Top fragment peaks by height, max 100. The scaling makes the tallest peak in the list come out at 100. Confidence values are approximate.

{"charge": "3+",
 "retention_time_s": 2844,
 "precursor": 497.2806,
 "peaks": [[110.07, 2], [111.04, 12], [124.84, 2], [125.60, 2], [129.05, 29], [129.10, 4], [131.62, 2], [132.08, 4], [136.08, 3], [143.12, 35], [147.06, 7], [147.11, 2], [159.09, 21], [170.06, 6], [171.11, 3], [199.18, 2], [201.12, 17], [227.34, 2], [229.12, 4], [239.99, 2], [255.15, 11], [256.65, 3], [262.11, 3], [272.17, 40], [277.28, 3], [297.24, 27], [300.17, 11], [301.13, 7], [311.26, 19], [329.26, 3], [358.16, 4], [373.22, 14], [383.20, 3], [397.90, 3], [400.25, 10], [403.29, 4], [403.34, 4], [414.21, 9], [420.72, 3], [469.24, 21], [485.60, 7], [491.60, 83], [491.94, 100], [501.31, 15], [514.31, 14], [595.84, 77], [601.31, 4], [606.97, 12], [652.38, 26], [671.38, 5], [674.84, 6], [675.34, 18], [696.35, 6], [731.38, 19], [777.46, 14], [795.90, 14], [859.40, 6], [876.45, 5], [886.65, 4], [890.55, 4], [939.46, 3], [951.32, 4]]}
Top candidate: WLYHLYIKTPR
Estimated confidence: 99%
Molecular formula: C74H108N18O15
Mass error: -2.8 ppm
Backbone bonds with an ion: 9 of 10
Protein match: Protein VAC14 homolog (VAC14, Q08AM6)
Precursor neutral mass: 1488.820 Da
Annotated peaks: 491.94 precursor-17^3 13C, 491.60 precursor-17^3, 595.84 y9^2, 272.17 y2, 652.38 y10^2, 159.09 immonium W, 501.31 y4, 373.22 y3, 514.31 y8^2, 777.46 y6, 255.15 y2-17, 300.17 b2, 414.21 int. LYH, 301.13 int. YH, 876.45 b6, 890.55 y7, 136.08 immonium Y, 110.07 immonium H

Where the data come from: The sample was prepared from Homo sapiens. The protease used was trypsin. Note that fragmentation was by HCD.